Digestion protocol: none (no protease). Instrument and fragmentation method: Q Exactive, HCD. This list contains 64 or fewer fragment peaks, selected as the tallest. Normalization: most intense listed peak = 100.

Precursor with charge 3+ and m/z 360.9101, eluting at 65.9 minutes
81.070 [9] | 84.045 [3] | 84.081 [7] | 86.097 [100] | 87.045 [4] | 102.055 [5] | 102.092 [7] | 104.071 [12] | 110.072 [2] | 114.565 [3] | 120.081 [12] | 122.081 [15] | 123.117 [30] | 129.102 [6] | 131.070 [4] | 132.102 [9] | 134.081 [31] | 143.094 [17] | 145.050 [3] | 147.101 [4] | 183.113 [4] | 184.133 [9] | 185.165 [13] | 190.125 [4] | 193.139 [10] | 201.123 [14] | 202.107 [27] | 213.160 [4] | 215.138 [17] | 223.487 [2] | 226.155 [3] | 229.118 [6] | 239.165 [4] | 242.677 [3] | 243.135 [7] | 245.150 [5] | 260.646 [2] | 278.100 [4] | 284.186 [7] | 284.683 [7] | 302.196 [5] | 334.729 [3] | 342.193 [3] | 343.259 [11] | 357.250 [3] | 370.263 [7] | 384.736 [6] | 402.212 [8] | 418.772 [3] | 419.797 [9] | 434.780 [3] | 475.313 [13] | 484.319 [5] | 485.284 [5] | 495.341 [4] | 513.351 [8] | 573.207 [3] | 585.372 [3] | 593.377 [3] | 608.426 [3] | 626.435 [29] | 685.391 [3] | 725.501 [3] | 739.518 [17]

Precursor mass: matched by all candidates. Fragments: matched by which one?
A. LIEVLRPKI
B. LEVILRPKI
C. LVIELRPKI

Option B. How many b and y ions does each candidate match? 7 for A, 10 for B and 8 for C.

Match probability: 99%
Peak identities:
- 84.05: imm. E-H2O
- 84.08: imm. K-NH3
- 86.10: imm. L/I
- 102.06: imm. E
- 132.10: y1+
- 215.14: a2+
- 243.14: b2+
- 357.25: y3+
- 370.26: y6++
- 419.80: y7++
- 475.31: b8++
- 484.32: y8++
- 495.34: y4-H2O+
- 513.35: y4+
- 626.44: y5+
- 739.52: y6+